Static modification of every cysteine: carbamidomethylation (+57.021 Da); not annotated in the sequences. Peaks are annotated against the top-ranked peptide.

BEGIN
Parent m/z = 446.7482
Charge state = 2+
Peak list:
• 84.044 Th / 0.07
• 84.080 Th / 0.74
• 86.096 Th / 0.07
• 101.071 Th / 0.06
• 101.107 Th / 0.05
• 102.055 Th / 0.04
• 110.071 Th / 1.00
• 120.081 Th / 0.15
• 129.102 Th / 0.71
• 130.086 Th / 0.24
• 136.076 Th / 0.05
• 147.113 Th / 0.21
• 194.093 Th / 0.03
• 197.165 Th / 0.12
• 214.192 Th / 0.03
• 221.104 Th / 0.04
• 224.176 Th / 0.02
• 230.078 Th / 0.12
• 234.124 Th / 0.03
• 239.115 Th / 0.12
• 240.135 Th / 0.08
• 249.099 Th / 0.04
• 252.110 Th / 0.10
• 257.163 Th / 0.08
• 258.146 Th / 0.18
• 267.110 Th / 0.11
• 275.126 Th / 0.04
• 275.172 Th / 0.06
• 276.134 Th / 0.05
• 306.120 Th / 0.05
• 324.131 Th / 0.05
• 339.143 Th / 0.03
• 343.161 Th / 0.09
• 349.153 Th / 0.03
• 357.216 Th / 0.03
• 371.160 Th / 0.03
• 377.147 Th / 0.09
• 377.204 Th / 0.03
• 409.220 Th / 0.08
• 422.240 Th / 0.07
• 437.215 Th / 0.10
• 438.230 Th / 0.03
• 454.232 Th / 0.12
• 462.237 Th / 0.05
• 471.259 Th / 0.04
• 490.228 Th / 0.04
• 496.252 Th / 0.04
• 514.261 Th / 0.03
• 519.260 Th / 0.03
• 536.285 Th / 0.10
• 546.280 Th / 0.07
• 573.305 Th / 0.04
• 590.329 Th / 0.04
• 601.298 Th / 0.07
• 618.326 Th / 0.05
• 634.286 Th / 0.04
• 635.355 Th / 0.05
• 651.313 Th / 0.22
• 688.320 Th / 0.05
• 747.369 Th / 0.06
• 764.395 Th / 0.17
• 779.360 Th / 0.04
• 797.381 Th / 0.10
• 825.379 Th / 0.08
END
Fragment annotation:
147.113	y1+
275.172	y2+
422.240	y3+
651.313	y5+
764.395	y6+
471.259	b4+
618.326	b5+
129.102	y1-H2O+
130.086	y1-NH3+
257.163	y2-H2O+
258.146	y2-NH3+
519.260	y4-H2O+
634.286	y5-NH3+
747.369	y6-NH3+
224.176	b2-H2O+
454.232	b4-NH3+
601.298	b5-NH3+
101.107	a1+
214.192	a2+
590.329	a5+
438.230	precursor-NH3++
343.161	LND internal
377.147	NDF internal
490.228	LNDF internal
84.044	immonium Q-NH3
84.080	immonium K-NH3
86.096	immonium L/I
101.071	immonium Q
120.081	immonium F
Candidates, best first:
1. KLNDFQK (weak, 60%)
2. KNLDFQK (very weak, 15%)
The order of two neighbouring residues is in doubt.
Precursor neutral mass: 891.482 Da

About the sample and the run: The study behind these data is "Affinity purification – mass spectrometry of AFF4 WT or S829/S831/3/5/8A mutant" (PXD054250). Material from Homo sapiens was analysed. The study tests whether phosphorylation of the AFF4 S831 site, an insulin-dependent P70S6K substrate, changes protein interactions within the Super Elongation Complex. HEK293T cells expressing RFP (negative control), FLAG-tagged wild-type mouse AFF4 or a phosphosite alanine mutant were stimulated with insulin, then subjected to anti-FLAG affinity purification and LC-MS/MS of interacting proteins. Experimental condition: strain: HEK293T; material: cells; treatment: insulin; dose: 100 nM; time: 30 min; extract: anti-FLAG immunoprecipitation. Digestion of the proteins employed trypsin. Measured on Orbitrap Fusion Lumos. Multiply charged fragments may be listed at their singly charged m/z, since the data were charge-deconvoluted.